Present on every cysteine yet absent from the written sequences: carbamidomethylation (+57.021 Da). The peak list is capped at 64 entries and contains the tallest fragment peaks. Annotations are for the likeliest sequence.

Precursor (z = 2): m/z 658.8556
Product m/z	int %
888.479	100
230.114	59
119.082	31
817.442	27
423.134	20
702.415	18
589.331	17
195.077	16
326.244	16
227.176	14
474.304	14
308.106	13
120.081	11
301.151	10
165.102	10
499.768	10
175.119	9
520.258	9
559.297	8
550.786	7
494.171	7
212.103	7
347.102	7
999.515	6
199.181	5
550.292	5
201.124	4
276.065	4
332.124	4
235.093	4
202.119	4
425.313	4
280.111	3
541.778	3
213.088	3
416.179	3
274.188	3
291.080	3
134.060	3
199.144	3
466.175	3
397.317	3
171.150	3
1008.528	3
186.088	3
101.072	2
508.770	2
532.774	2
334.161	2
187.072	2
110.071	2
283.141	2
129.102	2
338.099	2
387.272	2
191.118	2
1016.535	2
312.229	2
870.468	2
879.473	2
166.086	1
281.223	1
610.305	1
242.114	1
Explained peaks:
m/z 175.12: y(1)+ +R
m/z 274.19: y(2)+ +V
m/z 387.27: y(3)+ +L
m/z 474.30: y(4)+ +S
m/z 589.33: y(5)+ +D
m/z 702.42: y(6)+ +L
m/z 817.44: y(7)+ +D
m/z 888.48: y(8)+ +A
m/z 1016.54: y(9)+ +Q
m/z 508.77: y(9)++
m/z 559.30: y(10)++ +T
m/z 870.47: y(8)-H2O+
m/z 999.52: y(9)-NH3+
m/z 499.77: y(9)-H2O++
m/z 550.29: y(10)-H2O++
m/z 550.79: y(10)-NH3++
m/z 187.07: internal AD
m/z 201.12: internal SL
m/z 202.12: internal TQ-CO
m/z 212.10: internal TQ-H2O
m/z 230.11: internal TQ
m/z 283.14: internal TQA-H2O
m/z 301.15: internal TQA
m/z 416.18: internal TQAD
m/z 101.07: Imm-Q
Top candidate: (carb)-RTQADLDSLVR
Match confidence: 0.90
Alternative assignments: none close
Chemical formula: C53H93N19O20
Intensity explained: 59%
Protein match: L-xylulose reductase (DCXR, Q7Z4W1)
Precursor neutral mass: 1315.697 Da
Residues the ladder does not order: none

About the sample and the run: Derived from Homo sapiens. The sample: method: Q Exactive, LC-MS/MS. The fragmentation method was HCD.